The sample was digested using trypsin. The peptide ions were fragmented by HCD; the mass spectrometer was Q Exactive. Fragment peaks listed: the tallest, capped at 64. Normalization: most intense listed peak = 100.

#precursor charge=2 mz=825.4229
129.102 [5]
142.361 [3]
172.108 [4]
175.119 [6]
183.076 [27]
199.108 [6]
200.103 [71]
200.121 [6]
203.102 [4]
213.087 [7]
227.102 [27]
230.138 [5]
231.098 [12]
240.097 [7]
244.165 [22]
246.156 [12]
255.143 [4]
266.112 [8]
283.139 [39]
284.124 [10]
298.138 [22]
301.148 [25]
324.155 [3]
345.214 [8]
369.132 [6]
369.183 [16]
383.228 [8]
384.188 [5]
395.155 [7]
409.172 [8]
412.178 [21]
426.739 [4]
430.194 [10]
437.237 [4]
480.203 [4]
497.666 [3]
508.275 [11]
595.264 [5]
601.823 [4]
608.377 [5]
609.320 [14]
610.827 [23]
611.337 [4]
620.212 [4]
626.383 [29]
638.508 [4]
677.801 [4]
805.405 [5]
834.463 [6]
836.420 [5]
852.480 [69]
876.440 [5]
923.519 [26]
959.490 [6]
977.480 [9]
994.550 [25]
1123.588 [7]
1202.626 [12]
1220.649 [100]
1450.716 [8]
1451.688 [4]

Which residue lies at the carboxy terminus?
Lysine, symbol K.

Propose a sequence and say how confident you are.
AQTEPEAAPEPLATPK
How sure: high
Alternative assignments: n/a

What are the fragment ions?
y1-H2O	129.102
a2	172.108
b2-NH3	183.076
internal TP	199.108
b2	200.103
internal TE-CO	203.102
internal TE-H2O	213.087
internal EP	227.102
internal TE	231.098
y2	244.165
b3-H2O	283.139
b3-NH3	284.124
internal PEA	298.138
b3	301.148
internal PEP	324.155
y3	345.214
internal PLAT	383.228
b4-H2O	412.178
y8++	426.739
b4	430.194
internal PEPL	437.237
internal PEPLA	508.275
y12-H2O++	601.823
y6-H2O	608.377
internal PEPLAT	609.320
y12++	610.827
y6	626.383
y8-H2O	834.463
y8	852.480
y9	923.519
y10	994.550
y11	1123.588
y12-H2O	1202.626
y12	1220.649
y14	1450.716

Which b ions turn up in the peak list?
b2, b3 and b4.

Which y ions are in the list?
y2, y3, y6, y8, y9, y10, y11, y12 and y14.